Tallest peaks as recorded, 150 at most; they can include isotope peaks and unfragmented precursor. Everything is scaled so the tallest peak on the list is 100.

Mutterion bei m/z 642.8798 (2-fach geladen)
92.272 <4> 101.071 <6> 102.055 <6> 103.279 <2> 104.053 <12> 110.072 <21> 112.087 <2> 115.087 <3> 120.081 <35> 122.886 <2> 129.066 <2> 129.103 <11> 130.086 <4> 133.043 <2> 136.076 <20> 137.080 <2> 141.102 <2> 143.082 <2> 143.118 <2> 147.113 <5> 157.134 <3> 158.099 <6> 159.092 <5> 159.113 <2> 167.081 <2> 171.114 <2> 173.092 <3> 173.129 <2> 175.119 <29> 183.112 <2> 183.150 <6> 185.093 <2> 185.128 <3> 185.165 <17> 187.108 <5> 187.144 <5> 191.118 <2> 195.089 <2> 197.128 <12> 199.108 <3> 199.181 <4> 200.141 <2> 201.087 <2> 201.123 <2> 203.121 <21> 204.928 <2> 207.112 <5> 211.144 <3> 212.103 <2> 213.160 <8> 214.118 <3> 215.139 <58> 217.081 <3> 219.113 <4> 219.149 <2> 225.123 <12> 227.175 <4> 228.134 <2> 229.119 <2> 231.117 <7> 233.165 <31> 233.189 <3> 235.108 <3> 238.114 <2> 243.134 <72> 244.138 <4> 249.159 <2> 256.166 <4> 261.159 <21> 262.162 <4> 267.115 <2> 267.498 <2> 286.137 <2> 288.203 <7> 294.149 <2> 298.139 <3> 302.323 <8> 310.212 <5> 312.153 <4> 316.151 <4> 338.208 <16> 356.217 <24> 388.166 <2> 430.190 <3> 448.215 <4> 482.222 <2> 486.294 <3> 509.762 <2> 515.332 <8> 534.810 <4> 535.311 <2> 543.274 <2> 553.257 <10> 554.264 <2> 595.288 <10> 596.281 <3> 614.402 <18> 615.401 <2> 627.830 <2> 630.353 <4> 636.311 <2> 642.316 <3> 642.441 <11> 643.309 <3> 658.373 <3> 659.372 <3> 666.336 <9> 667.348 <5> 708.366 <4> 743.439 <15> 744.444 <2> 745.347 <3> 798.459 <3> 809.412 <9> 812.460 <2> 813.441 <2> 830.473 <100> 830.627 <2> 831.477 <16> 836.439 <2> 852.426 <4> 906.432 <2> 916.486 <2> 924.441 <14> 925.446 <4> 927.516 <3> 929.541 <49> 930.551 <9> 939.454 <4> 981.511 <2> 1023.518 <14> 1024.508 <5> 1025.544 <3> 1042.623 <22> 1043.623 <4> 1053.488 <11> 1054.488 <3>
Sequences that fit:
1. ELLVSEVNLLR	99%
Modified residues: none
Formula: C57H101N15O18
Error: +0.1 ppm
Share of listed intensity explained: 51%
Cleavages seen: 8 of 10
Protein match: non-specific serine/threonine protein kinase (QR46_0876, A0A132NYC7)
Taxon: Giardia duodenalis
Neutral mass: 1283.745 Da
Residues the ladder does not order: E1-L2, N8-L9
Annotation:
102.055: a1
112.087: immonium R-NH3
159.113: int. VS-CO
175.119: y1
185.165: int. LV-CO
187.108: int. VS
199.181: int. LL-CO
200.141: int. NL-CO
201.123: int. EV-CO
213.160: int. LV
214.118: int. VN
215.139: a2
217.081: int. SE
225.123: b2-H2O
227.175: int. LL
228.134: int. NL
229.119: int. EV
243.134: b2
244.138: b2 iso1
288.203: y2
298.139: int. VSE-H2O
316.151: int. VSE
338.208: b3-H2O
356.217: b3
430.190: int. SEVN
515.332: y4
614.402: y5
615.401: y5 iso1
743.439: y6
744.444: y6 iso1
812.460: y7-H2O
813.441: y7-NH3
830.473: y7
831.477: y7 iso1
929.541: y8
930.551: y8 iso1
1042.623: y9
1043.623: y9 iso1
Probable second peptide in the scan: LFVDTIFSADR (2+, m/z 642.33): b2 261.159, y4 448.215, y6 708.366, y7 809.412, y8 924.441

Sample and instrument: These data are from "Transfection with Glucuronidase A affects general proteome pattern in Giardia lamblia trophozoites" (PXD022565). The sample under study is from Giardia duodenalis assemblage B. Experimental condition: strain: WBC6; material: trophozoites; genotype: wild type (untransfected); medium: modified TYI-S-33. Proteins were subjected to digestion with trypsin. Tandem mass spectra were obtained on Q Exactive HF by means of HCD fragmentation.